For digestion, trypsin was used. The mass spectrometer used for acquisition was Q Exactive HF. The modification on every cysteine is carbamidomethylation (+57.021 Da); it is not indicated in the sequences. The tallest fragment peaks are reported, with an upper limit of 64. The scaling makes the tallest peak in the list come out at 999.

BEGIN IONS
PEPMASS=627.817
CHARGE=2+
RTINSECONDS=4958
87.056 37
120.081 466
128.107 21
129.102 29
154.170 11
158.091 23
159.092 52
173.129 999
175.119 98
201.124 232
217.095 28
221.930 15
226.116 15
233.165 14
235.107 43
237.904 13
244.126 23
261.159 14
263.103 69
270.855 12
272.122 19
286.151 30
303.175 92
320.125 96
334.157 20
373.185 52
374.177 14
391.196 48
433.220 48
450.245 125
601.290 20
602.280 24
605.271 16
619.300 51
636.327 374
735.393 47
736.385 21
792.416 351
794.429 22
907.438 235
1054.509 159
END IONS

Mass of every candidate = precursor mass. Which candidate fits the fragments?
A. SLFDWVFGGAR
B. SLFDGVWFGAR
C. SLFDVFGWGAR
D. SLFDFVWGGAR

B

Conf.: very strong, 99%
Peak assignments:
- a2, 173.129
- immonium F, 120.081
- y5, 636.327
- y7, 792.416
- y8, 907.438
- b2, 201.124
- y9, 1054.509
- y4, 450.245
- y1, 175.119
- internal FDG, 320.125
- y3, 303.175
- internal FD, 263.103
- immonium W, 159.092
- b6, 619.300
- y4-NH3, 433.220
- y6, 735.393
- internal FD-CO, 235.107
- y3-NH3, 286.151
- y1-NH3, 158.091
- internal WF, 334.157
- b6-H2O, 601.290
- internal DGV, 272.122
- internal LF-CO, 233.165
- internal LF, 261.159